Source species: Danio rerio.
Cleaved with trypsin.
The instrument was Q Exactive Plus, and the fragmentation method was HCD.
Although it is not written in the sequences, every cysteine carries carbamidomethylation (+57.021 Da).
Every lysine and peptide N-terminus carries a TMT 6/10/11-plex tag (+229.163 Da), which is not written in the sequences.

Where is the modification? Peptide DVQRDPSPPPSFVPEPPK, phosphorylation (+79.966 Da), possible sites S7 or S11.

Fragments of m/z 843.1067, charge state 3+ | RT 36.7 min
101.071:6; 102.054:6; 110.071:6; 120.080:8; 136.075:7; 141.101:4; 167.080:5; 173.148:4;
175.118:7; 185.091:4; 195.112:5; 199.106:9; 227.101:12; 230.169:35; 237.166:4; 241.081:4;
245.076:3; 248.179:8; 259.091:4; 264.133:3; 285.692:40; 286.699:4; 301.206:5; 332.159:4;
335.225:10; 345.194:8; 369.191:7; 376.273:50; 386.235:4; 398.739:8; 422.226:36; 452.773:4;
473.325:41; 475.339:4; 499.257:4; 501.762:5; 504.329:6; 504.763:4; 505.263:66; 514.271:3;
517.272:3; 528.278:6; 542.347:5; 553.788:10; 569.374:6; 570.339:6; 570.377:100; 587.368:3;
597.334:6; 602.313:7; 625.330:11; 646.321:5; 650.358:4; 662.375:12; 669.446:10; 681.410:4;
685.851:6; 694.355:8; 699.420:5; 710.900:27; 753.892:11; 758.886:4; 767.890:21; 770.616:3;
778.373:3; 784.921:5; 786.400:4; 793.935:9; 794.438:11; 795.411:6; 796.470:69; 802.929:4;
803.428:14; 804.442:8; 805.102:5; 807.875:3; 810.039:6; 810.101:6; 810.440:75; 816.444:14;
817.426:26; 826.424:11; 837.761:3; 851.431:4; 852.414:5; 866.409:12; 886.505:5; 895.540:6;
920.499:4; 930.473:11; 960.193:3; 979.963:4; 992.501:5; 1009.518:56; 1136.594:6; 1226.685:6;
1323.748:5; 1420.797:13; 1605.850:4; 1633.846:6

y10++ at 662.375, y11++ at 710.900 and y11 at 1420.797 will fit S7 but will not fit S11. The modified site is S7, giving DVQRDPS[Phospho]PPPSFVPEPPK.

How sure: 99%
Identified fragments: 570.377 y3, 810.440 precursor-H3PO4+++, 796.470 y5, 505.263 b7-H3PO4++, 1009.518 b7-H3PO4, 376.273 y1, 473.325 y2, 285.692 y3++, 422.226 b5++, 230.169 tag ion, 710.900 y11++, 817.426 b13-H3PO4++, 767.890 b12-H3PO4++, 1420.797 y11, 662.375 y10++, 227.101 internal-PE, 866.409 b13++, 625.330 internal-PPPSFV, 930.473 b15-H3PO4++, 794.438 y13-H3PO4++ isotope, 826.424 b5-NH3, 553.788 b8-H3PO4++, 199.106 internal-PE-CO, 793.935 y13-H3PO4++, 120.080 Imm-F, 694.355 b11-H3PO4++, 345.194 b1, 398.739 y5++, 602.313 b9-H3PO4++, 895.540 y6, 528.278 internal-PPSFV, 1633.846 b13-H3PO4, 101.071 Imm-Q, 102.054 Imm-E, 1226.685 y9, 195.112 internal-PP, 1323.748 y10, 167.080 internal-PS-H2O, 699.420 y4, 185.091 internal-PS, 499.257 internal-VQRD, 681.410 y4-H2O, 237.166 y2++, 332.159 internal-PSF, 807.875 b12-H2O++